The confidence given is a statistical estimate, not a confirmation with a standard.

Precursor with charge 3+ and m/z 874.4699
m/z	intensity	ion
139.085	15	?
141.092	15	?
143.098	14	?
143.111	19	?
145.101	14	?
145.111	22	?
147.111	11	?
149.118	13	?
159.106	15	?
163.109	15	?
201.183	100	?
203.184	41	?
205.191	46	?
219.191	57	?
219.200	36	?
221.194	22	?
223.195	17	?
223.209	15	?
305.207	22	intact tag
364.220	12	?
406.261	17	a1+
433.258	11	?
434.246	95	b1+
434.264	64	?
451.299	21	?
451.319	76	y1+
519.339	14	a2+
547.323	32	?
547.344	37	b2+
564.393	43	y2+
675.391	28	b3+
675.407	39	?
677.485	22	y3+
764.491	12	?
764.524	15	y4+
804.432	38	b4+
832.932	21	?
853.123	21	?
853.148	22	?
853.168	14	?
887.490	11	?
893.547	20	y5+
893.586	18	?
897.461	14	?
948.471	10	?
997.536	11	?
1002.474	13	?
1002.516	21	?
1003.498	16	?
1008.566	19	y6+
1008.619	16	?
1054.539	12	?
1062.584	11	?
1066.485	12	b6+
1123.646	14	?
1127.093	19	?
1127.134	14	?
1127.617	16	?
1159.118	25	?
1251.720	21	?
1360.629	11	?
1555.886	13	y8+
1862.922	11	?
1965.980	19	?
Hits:
* [iTRAQ8plex]-ELQEM[Oxidation]DK[iTRAQ8plex]DDESLIK[iTRAQ8plex] 0.99
PTMs: an iTRAQ 8-plex tag on the N-terminus, oxidation on M5, an iTRAQ 8-plex tag on K7 and an iTRAQ 8-plex tag on K14
Theoretical neutral mass: 2620.4034 Da
Matched intensity: 31%
Neutral mass: 2620.388 Da

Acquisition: The sample derives from Felis catus. Cats were orally infected with Toxoplasma gondii PRU cysts or given PBS, and six organs were harvested on day 7 post-infection. iTRAQ 8-plex proteomics compared infected and control cats in each organ. Conditions of this sample: time: 7 days post-infection. The digest was prepared with trypsin. Which instrument? TripleTOF 5600.